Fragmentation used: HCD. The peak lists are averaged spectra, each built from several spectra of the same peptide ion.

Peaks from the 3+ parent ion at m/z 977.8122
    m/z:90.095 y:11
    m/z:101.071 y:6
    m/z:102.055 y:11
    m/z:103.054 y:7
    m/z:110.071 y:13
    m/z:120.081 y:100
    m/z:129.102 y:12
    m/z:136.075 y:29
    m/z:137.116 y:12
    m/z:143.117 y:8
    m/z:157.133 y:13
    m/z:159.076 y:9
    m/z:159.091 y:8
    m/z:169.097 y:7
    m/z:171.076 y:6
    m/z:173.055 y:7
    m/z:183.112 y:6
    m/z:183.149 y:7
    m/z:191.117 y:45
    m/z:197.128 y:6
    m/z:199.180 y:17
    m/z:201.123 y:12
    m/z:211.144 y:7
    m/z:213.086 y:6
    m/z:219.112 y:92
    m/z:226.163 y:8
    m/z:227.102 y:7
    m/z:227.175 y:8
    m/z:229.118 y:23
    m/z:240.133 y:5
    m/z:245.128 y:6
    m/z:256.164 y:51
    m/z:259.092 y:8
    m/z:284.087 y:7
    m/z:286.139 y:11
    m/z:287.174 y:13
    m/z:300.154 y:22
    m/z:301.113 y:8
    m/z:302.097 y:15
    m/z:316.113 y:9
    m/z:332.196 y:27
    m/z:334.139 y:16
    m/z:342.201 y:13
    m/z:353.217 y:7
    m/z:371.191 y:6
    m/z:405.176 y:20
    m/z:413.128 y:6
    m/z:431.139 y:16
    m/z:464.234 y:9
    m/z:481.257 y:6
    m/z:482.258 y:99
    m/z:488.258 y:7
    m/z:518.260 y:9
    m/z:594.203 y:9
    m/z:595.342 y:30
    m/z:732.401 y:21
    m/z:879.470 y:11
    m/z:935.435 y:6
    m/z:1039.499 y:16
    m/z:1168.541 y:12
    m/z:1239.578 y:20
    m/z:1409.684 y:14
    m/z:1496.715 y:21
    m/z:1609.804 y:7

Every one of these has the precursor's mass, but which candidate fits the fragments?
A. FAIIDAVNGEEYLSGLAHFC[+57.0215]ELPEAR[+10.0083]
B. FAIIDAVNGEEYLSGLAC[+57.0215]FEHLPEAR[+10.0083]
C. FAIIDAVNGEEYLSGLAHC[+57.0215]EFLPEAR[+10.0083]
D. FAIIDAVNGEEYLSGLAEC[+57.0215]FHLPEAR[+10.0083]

(D)
Ion types: b and y; matched: 10 for A, 11 for B, 10 for C and 13 for D.

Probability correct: 99%
Peak labels: y2 at 256.164; y4 at 482.258; y5 at 595.342; y6 at 732.401; y7 at 879.470; y8 at 1039.499; y9 at 1168.541; y10 at 1239.578; y12 at 1409.684; y13 at 1496.715; y14 at 1609.804; b2 at 219.112; b3 at 332.196; a2 at 191.117; internal LS-H2O at 183.112; internal LP-CO at 183.149; internal II-CO at 199.180; internal LS at 201.123; internal LP at 211.144; internal PE at 227.102; internal II at 227.175; internal ID at 229.118; internal EE at 259.092; internal DAV at 286.139; internal IDA at 300.154; internal NGE at 301.113; internal GEE at 316.113; internal IID at 342.201; internal GLAE at 371.191; imm E at 102.055; imm H at 110.071; imm F at 120.081; imm Y at 136.075